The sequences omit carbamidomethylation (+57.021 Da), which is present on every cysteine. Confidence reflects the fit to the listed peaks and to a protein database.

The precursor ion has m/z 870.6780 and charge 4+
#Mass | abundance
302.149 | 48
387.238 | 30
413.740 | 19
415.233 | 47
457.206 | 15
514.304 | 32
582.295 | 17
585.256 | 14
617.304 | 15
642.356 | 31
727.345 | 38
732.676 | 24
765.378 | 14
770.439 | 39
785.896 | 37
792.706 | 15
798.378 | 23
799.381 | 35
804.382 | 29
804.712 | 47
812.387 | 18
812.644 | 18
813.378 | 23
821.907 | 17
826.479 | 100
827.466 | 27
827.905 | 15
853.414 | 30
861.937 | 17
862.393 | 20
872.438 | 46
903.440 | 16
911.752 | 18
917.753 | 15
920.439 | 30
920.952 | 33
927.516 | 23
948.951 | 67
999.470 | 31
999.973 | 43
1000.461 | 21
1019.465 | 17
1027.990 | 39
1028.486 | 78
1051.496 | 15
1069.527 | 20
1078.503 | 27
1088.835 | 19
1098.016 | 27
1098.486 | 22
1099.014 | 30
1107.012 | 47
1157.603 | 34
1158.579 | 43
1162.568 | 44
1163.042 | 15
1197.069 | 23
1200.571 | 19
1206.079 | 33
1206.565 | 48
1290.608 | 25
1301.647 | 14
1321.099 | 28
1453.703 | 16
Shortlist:
- VVPGFIVQGGDPTGTGTGGESIYGAPFKDEFHSR: fairly high, 90%
PTMs: none
Intensity explained: 44%
Precursor neutral mass: 3478.683 Da
Residues the ladder does not order: V1-D11, P12-T13, G19-I22, P26-R34
Fragment annotation:
- 302.149: internal PGF
- 415.233: internal PGFI
- 514.304: internal PGFIV
- 617.304: y10++
- 727.345: y12++
- 804.382: y23+++
- 804.712: y23+++ iso1
- 920.439: y16++
- 948.951: y17++
- 999.470: y18++
- 999.973: y18++ iso1
- 1019.465: y19-NH3++
- 1027.990: y19++
- 1028.486: y19++ iso1
- 1078.503: y20++
- 1098.016: y21-H2O++
- 1098.486: y21-NH3++
- 1107.012: y21++
- 1162.568: y9
- 1197.069: y23-H2O++
- 1206.079: y23++
- 1290.608: y11
- 1453.703: y12

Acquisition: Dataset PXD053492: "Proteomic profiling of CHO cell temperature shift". Taxon: Cricetulus griseus. Conditions of this sample: strain: CHO-K1 (monoclonal antibody producing); material: cells; medium: SFM-II; treatment: temperature shift to 31 °C. The proteins had been digested by trypsin. The fragmentation method was HCD, and the measurements were made on Orbitrap Eclipse.